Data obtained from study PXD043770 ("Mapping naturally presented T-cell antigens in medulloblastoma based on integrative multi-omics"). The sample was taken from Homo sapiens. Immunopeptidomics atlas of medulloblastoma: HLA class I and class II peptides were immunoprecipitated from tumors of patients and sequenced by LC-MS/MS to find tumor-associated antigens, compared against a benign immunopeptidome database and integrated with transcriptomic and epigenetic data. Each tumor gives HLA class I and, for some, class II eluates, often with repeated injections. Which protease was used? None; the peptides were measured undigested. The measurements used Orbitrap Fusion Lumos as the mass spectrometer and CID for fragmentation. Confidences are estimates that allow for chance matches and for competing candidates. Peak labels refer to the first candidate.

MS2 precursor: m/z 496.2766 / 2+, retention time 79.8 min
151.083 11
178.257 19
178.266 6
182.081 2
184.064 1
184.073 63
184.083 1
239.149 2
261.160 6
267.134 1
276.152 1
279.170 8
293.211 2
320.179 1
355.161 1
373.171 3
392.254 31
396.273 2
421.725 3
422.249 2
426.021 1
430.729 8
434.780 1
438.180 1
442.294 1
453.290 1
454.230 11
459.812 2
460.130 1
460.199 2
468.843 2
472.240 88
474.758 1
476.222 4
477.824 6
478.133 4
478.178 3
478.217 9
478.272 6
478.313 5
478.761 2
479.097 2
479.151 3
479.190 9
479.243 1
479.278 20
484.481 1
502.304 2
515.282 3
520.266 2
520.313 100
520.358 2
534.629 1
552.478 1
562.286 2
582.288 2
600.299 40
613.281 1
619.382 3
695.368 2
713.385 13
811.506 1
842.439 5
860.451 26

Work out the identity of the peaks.
261.160: y2-H2O+, 279.170: y2+, 355.161: b4-H2O+, 373.171: b4+, 392.254: y3+, 454.230: b5-H2O+, 472.240: b5+, 502.304: y4-H2O+, 520.313: y4+, 582.288: b6-H2O+, 600.299: b6+, 619.382: y5+, 695.368: b7-H2O+, 713.385: b7+, 842.439: b8-H2O+, 860.451: b8+

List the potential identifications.
1. AETAVQLFI, 99%

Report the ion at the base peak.
The ion y4+ gives the peak at m/z 520.313; it corresponds to the last 4 residues (QLFI), charge 1+.

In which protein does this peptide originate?
Eukaryotic peptide chain release factor subunit 1 (ETF1, P62495), residues 206 to 214.

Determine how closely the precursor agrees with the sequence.
Since the calculated m/z is 496.2766, the error works out to +0.1 ppm.

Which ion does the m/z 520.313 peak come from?
m/z 520.313, ion y4+, the last 4 residues (QLFI), charge 1+.